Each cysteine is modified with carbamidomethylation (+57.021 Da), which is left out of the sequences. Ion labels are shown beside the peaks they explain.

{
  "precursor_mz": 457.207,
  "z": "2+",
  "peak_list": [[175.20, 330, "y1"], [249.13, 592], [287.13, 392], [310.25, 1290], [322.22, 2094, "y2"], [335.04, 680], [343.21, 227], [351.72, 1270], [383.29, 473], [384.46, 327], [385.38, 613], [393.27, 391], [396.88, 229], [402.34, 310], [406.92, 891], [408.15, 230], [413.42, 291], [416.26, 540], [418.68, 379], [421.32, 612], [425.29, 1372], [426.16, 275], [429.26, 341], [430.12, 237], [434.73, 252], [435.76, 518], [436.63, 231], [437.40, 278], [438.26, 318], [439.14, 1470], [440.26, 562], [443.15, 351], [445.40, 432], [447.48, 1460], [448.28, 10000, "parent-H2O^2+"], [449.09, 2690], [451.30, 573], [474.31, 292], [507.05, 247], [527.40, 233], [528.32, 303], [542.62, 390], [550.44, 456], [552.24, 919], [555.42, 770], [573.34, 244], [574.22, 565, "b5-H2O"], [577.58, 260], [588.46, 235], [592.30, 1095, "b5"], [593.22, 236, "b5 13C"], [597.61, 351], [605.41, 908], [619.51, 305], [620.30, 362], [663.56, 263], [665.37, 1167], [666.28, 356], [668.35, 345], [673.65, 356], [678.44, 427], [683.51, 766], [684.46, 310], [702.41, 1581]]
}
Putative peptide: FIDDTM(ox)R - moderate
Neutral mass: 912.399 Da

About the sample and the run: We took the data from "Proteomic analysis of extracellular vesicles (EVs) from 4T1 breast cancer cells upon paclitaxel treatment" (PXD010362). The sample comes from Mus musculus. Experimental condition: strain: 4T1; material: extracellular vesicles; treatment: paclitaxel; time: 72 h; medium: EV-depleted medium with 5% FBS. The peptides were measured on LTQ Orbitrap Elite. Fragment tolerance: 0.5 m/z.